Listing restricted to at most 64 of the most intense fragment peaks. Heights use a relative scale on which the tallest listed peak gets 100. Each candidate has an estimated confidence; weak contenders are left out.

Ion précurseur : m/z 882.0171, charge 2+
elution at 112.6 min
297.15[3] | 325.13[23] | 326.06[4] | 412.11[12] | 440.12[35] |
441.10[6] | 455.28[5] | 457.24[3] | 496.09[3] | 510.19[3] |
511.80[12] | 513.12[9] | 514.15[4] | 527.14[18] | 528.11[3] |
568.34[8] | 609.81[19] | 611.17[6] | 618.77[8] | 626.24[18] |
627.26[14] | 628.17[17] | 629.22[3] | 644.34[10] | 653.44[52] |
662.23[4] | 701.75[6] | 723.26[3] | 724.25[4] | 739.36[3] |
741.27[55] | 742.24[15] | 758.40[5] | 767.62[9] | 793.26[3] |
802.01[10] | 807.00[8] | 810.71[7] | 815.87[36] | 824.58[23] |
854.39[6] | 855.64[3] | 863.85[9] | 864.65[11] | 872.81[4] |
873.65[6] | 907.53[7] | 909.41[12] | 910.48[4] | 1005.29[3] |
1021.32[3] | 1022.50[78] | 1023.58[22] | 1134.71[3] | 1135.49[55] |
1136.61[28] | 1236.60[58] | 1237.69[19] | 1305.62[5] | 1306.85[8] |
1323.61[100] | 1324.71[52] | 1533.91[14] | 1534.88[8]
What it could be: {"[TMT6plex]-NIGLNPALLTSPINP": "99%"}
Modifications: a TMT 6/10/11-plex tag on the N-terminus
Theoretical neutral mass: 1762.0192 Da
Error: +0.3 ppm
Share of listed intensity explained: 63%
Cleavages seen: 9 of 14
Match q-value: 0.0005
From protein: Trinucleotide repeat-containing gene 6C protein (TNRC6C, Q9HCJ0)
Location: 1338-1352
Measured neutral mass: 1762.020 Da
Peptide ends: one end was not made by the enzyme
Residues the ladder does not order: N1-I2, P6-A7, P12-I13, N14-P15
Peak assignments:
297.15[3] unknown | 325.13[23] y3-H2O | 326.06[4] unknown | 412.11[12] unknown | 440.12[35] y4 |
441.10[6] y4 isotope | 455.28[5] unknown | 457.24[3] b2 | 496.09[3] b3-H2O | 510.19[3] y5-NH3 |
511.80[12] unknown | 513.12[9] unknown | 514.15[4] b3 | 527.14[18] y5 | 528.11[3] y5 isotope |
568.34[8] unknown | 609.81[19] unknown | 611.17[6] y6-NH3 | 618.77[8] unknown | 626.24[18] unknown |
627.26[14] b4 | 628.17[17] y6 | 629.22[3] y6 isotope | 644.34[10] unknown | 653.44[52] unknown |
662.23[4] unknown | 701.75[6] unknown | 723.26[3] unknown | 724.25[4] unknown | 739.36[3] unknown |
741.27[55] y7 or b5 | 742.24[15] unknown | 758.40[5] unknown | 767.62[9] unknown | 793.26[3] unknown |
802.01[10] unknown | 807.00[8] unknown | 810.71[7] unknown | 815.87[36] unknown | 824.58[23] unknown |
854.39[6] y8 | 855.64[3] unknown | 863.85[9] unknown | 864.65[11] unknown | 872.81[4] precursor-H2O(2+) |
873.65[6] unknown | 907.53[7] y9-H2O | 909.41[12] b7 | 910.48[4] b7 isotope | 1005.29[3] unknown |
1021.32[3] unknown | 1022.50[78] y10 | 1023.58[22] y10 isotope | 1134.71[3] unknown | 1135.49[55] b9 |
1136.61[28] unknown | 1236.60[58] b10 | 1237.69[19] b10 isotope | 1305.62[5] b11-H2O | 1306.85[8] unknown |
1323.61[100] b11 | 1324.71[52] b11 isotope | 1533.91[14] b13 | 1534.88[8] b13 isotope

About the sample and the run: Taxonomy: Homo sapiens. The sample: strain: WM3918; material: melanoma cells; genotype: CRKL overexpression; extract: anti-V5 immunoprecipitation; multiplexed groups: V5-tagged CRKL bait (6 replicates) and untagged CRKL control (5 replicates). The digestion used trypsin. Tandem mass spectra were obtained on Orbitrap Fusion Lumos by means of CID fragmentation. The fragment scans are low resolution (about ±0.5 m/z).